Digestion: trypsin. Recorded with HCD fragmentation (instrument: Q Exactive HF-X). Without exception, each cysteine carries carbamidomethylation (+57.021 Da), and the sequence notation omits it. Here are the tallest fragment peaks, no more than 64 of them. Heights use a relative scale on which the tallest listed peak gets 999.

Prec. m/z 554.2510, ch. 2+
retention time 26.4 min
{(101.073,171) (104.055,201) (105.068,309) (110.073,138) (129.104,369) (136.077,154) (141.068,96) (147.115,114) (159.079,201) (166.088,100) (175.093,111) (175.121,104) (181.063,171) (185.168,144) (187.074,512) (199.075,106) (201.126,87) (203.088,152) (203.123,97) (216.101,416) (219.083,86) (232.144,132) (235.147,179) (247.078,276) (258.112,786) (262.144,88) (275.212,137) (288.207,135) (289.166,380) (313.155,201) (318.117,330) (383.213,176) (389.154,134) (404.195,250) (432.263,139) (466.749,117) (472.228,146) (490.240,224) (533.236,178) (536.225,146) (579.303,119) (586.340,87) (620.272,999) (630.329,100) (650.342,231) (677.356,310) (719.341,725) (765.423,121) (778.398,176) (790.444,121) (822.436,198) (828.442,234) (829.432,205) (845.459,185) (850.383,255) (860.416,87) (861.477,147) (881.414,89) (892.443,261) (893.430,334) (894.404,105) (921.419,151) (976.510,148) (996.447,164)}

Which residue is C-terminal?
Arginine (R)

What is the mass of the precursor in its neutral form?
1106.487 Da. Working: subtract the proton mass 1.00728 from the m/z, then multiply by 2.

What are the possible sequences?
GEAMVSEN[+0.9840]GGR
Estimated confidence: very high, 99%
Next best: nothing close

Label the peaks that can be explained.
620.272,y6
258.112,b3
719.341,y7
187.074,b2
289.166,y3
850.383,y8
404.195,y4
104.055,M immonium
159.079,a2
533.236,y5
921.419,y9
389.154,b4
232.144,y2
175.121,y1

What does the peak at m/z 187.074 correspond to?
m/z 187.074 corresponds to b2, i.e. the first 2 residues (GE), charge 1+.